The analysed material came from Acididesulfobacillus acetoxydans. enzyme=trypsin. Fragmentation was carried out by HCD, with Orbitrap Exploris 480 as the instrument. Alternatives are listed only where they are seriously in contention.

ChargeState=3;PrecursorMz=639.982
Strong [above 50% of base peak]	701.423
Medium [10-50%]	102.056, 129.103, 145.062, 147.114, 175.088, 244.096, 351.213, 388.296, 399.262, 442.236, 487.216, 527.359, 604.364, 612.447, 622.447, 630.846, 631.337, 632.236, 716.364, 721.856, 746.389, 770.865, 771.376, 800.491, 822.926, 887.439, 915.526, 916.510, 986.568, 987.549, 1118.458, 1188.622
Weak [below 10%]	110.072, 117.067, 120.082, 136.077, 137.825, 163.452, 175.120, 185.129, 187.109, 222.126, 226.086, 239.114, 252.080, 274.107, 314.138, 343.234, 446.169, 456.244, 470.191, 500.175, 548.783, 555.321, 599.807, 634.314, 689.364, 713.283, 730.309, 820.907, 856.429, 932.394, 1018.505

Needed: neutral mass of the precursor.
Neutral mass: 1916.924 Da; formula: (m/z − 1.00728) × 3.

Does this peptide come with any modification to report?
Yes, specifically oxidation on W8.

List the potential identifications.
SGENVNEW(ox)ADVPSEKLK - good, 90%

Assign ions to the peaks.
y1	147.114
y3	388.296
y5	604.364
y6	701.423
y6(2+)	351.213
y7	800.491
y8	915.526
y9	986.568
y10	1188.622
y12(2+)	716.364
y14(2+)	822.926
y15(2+)	887.439
b2	145.062
b3	274.107
b5	487.216
b7	730.309
b8	932.394
b10	1118.458
y1-H2O	129.103
b5-NH3	470.191
b7-NH3	713.283
a2	117.067
prec-NH3(3+)	634.314
EN internal	244.096
PSE internal	314.138
NEW(ox) internal	446.169
PSEKL internal	555.321
imm E	102.056

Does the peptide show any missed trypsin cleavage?
1, namely after K15.

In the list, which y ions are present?
y1, y3, y5, y6, y7, y8, y9, y10, y12, y14 and y15.